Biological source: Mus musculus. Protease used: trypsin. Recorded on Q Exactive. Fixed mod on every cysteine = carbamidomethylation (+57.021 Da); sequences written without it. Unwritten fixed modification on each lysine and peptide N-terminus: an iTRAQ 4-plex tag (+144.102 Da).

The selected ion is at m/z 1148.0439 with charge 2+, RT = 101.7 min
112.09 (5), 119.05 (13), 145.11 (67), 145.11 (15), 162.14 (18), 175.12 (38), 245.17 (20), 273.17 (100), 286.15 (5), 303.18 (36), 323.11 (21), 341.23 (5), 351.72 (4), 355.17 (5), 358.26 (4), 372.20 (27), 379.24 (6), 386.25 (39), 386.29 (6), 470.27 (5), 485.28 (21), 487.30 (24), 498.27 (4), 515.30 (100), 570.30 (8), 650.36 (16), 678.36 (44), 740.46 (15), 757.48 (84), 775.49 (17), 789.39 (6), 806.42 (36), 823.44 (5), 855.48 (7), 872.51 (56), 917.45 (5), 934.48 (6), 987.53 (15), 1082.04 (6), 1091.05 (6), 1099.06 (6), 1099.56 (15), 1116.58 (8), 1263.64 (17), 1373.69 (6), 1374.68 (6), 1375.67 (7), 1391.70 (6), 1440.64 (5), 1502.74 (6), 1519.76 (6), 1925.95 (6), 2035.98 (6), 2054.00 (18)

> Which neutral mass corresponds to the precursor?
2294.073 Da; that is (m/z − 1.00728) times 2.

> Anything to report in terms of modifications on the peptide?
Yes. On the peptide: phosphorylation on S13.

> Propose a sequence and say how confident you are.
QLEYQQFEDDKLS[+79.9663]QR (near certain, 99%)

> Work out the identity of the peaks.
112.09 immonium R-NH3 | 145.11 tag ion | 175.12 y1 | 245.17 a1 | 273.17 b1 | 286.15 y2-NH3 | 303.18 y2 | 358.26 a2 | 372.20 y3-H3PO4 | 386.25 b2 | 386.29 KL internal | 485.28 y4-H3PO4 | 487.30 a3 | 498.27 b3-NH3 | 515.30 b3 | 650.36 a4 | 678.36 b4 | 757.48 y5-H3PO4 | 789.39 b5-NH3 | 806.42 b5 | 872.51 y6-H3PO4 | 917.45 b6-NH3 | 934.48 b6 | 987.53 y7-H3PO4 | 1099.06 precursor-H3PO4²⁺ | 1116.58 y8-H3PO4 | 1263.64 y9-H3PO4 | 1391.70 y10-H3PO4 | 1440.64 b10 | 1519.76 y11-H3PO4

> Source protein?
Band 4.1-like protein 3 (Epb41l3, Q9WV92), residues 84 to 98; the same sequence is also encoded elsewhere (other genes: 1).

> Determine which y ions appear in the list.
y1 and y2.

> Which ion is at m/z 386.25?
Assignment for m/z 386.25: b2, i.e. the first 2 residues (QL), charge 1+.

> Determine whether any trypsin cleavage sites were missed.
Yes, 1: after K11.